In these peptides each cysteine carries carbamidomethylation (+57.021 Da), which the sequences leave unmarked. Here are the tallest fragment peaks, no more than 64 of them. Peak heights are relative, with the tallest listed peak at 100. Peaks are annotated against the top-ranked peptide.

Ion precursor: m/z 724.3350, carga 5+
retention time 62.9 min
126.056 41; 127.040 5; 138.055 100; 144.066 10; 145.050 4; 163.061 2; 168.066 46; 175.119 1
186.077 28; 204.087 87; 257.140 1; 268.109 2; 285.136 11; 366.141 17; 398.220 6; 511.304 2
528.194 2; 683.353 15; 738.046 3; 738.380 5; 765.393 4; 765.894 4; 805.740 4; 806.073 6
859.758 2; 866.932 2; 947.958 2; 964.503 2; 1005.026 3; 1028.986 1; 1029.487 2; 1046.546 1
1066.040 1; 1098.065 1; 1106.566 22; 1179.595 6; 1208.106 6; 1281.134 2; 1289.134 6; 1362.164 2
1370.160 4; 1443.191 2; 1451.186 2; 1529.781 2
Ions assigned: 175.119 -> y1, 285.136 -> b2, 398.220 -> b3, 511.304 -> b4, 683.353 -> b6, 257.140 -> a2, 138.055 -> ox HexNAc fragment, 144.066 -> ox HexNAc fragment, 168.066 -> ox HexNAc-2H2O, 186.077 -> ox HexNAc-H2O, 204.087 -> ox HexNAc, 366.141 -> ox HexHexNAc, 528.194 -> ox Hex2HexNAc, 738.046 -> Y1³⁺, 805.740 -> Y2³⁺, 859.758 -> Y3³⁺, 1005.026 -> Y0²⁺, 1106.566 -> Y1²⁺, 1179.595 -> Y1+Fuc²⁺, 1208.106 -> Y2²⁺, 1281.134 -> Y2+Fuc²⁺, 1289.134 -> Y3²⁺, 1370.160 -> Y4²⁺, 1451.186 -> Y5²⁺, 738.380 -> Y1³⁺ isotope, 806.073 -> Y2³⁺ isotope
Peptide: FHLLGDPHTKN[Glycan:HexNAc4Hex4Fuc1]CTLSIR with an M+2 precursor 90%
Chemical formula: C150H243N31O69S
Theoretical neutral mass: 3614.6180 Da
Cleavages seen: 5 of 16
From protein: Sialic acid-binding Ig-like lectin 9 (SIGLEC9, Q9Y336)
Position in protein: 91-107
Taxon: Homo sapiens
Neutral mass: 3616.639 Da (M+2 peak)
Order not fixed by the main ion series: F1-H2, G5-D6, P7-I16

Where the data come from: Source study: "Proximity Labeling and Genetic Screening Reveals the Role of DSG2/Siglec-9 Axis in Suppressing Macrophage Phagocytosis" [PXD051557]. Organism(s): Homo sapiens. Experimental condition: strain: A375 melanoma cell line; material: cells; extract: streptavidin enrichment of biotinylated proteins. enzyme=trypsin. Peptides were fragmented with HCD and the spectra were recorded on Q Exactive.